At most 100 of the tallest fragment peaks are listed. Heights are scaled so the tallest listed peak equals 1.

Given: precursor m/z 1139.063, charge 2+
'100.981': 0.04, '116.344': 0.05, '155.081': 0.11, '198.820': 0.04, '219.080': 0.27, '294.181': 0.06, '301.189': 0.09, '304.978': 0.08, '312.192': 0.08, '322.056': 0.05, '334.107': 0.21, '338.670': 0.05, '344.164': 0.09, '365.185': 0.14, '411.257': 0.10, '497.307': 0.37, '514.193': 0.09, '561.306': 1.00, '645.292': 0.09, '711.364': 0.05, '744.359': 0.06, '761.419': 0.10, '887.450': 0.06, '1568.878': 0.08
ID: M[+15.9949]ADPTIVEEVMNAVSIPVM[+15.9949]AK, 90%
Intensity explained: 82%
Bond coverage: 7 of 20
Protein match: Pyridoxal 5'-phosphate synthase subunit PdxS (pdxS, P37527)
Location: 61-81
Taxon: Bacillus subtilis
What each peak is:
y5 561.306
y5-CH4SO 497.307
b2 219.080
b3 334.107
y3 365.185
b2-CH4SO 155.081
y7 761.419
int(PVM[+15.9949]) 344.164
b6 645.292
y3-CH4SO 301.189
b5-H2O 514.193
int(PTI) 312.192
b7 744.359
int(PTI-H2O) 294.181

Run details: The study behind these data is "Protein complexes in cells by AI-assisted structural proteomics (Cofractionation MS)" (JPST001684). The biological material was derived from Bacillus subtilis subsp. subtilis str. 168. Digestion protease: trypsin. Spectra from Q Exactive.